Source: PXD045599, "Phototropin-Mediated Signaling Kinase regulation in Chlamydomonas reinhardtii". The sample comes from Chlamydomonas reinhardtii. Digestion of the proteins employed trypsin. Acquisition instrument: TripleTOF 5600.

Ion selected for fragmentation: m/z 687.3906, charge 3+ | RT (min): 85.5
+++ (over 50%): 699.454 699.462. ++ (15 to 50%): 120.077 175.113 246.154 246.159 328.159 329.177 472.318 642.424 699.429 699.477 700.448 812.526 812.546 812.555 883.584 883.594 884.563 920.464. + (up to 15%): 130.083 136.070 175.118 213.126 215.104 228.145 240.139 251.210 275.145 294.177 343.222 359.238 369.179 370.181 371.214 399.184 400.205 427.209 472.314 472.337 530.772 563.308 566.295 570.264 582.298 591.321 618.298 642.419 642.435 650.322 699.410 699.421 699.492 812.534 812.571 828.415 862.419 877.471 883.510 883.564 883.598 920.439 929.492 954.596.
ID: KEIGYSNGAVSAALGGLLLAR [0.99]
Theoretical neutral mass: 2059.1426 Da
Share of listed intensity explained: 23%
Organism: Chlamydomonas reinhardtii
Stretches of unproven order: K1-Y5, S6-A9, V10-S11, G16-L17
Ions assigned:
175.118 → y1
246.154 → y2
359.238 → y3
472.318 → y4
642.435 → y6
699.454 → y7
812.534 → y8
883.564 → y9
954.596 → y10
591.321 → b5
920.439 → b9
228.145 → y2-H2O
240.139 → b2-H2O
329.177 → internal AVSA